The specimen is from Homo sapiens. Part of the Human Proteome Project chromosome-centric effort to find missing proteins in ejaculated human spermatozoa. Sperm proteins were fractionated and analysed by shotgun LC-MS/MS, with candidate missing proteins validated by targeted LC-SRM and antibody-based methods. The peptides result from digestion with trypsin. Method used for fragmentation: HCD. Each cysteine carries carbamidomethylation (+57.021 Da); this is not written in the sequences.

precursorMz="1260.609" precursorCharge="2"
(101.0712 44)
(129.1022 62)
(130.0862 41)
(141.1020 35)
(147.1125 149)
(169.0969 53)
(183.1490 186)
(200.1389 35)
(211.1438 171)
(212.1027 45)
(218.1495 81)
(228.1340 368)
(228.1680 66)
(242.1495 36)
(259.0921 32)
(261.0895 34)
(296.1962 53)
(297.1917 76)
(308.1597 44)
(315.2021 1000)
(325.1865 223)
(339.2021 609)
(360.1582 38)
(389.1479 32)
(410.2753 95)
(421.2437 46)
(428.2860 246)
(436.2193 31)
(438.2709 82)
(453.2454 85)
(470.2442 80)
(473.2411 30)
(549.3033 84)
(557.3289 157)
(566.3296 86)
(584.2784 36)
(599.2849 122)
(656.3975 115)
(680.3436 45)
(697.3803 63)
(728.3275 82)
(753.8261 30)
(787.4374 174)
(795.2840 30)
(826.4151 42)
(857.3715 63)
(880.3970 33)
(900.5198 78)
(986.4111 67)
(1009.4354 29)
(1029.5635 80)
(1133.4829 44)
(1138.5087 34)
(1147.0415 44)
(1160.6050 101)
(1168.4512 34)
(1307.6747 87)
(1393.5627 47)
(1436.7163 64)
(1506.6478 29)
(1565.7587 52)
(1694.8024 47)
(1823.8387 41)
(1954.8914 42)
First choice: INPLQMEEEEFMEIMVEIPAK
Conf.: almost certain
Other possibilities: none
Mods: none | Chemical formula: C111H178N24O36S3 | Monoisotopic mass: 2519.1998 Da | Intensity explained: 89%
Ions assigned: y3 (315.20) | internal PLQ (339.20) | b2 (228.13) | y4 (428.29) | b3 (325.19) | internal PL-CO (183.15) | y7 (787.44) | internal PL (211.14) | y5 (557.33) | y1 (147.11) | internal PLQME (599.28) | y6 (656.40) | y10 (1160.61) | y4-H2O (410.28) | y11 (1307.67) | b5 (566.33) | internal NPLQ (453.25) | b5-NH3 (549.30) | b4 (438.27) | internal PLQMEE (728.33) | y2 (218.15) | y9 (1029.56) | internal PLQM (470.24) | y8 (900.52) | a3 (297.19) | y12 (1436.72) | y1-H2O (129.10) | internal PA (169.10) | y13 (1565.76) | y14 (1694.80) | b4-NH3 (421.24) | internal NP (212.10) | b6-NH3 (680.34) | Imm-Q (101.07) | y19++ (1147.04) | b3-NH3 (308.16) | b7 (826.42) | y16 (1954.89) | y15 (1823.84) | y1-NH3 (130.09) | internal MVE (360.16) | internal LQ (242.15) | internal PA-CO (141.10) | a2 (200.14) | internal ME (261.09) | internal QME (389.15) | internal EE (259.09) | internal EIMV (473.24)